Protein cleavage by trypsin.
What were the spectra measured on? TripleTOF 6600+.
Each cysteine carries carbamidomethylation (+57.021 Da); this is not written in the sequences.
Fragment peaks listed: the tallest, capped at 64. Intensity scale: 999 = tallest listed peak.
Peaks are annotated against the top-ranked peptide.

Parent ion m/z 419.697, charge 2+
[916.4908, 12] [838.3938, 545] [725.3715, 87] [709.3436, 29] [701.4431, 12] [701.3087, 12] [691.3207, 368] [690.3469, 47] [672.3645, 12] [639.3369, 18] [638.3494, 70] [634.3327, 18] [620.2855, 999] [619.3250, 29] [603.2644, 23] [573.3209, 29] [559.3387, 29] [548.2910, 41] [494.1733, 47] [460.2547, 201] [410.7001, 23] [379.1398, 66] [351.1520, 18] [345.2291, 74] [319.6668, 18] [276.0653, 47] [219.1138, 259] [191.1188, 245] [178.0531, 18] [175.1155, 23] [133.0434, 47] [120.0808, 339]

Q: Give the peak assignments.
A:
y3	345.2291
y4	460.2547
y5	620.2855
y6	691.3207
b2	219.1138
b3	379.1398
b4	494.1733
y5-NH3	603.2644
a2	191.1188
a3	351.1520
p-H2O(2+)	410.7001
p	838.3938
int(CD)	276.0653
Imm-F	120.0808
Imm-C(cam)	133.0434

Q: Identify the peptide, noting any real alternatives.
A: FACDGLR 0.99

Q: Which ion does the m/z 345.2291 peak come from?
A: The peak at m/z 345.2291 is y3: the last 3 residues (GLR), charge 1+.

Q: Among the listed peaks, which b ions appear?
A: b2, b3 and b4.

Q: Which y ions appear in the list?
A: y3, y4, y5 and y6.

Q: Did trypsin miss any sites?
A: None present.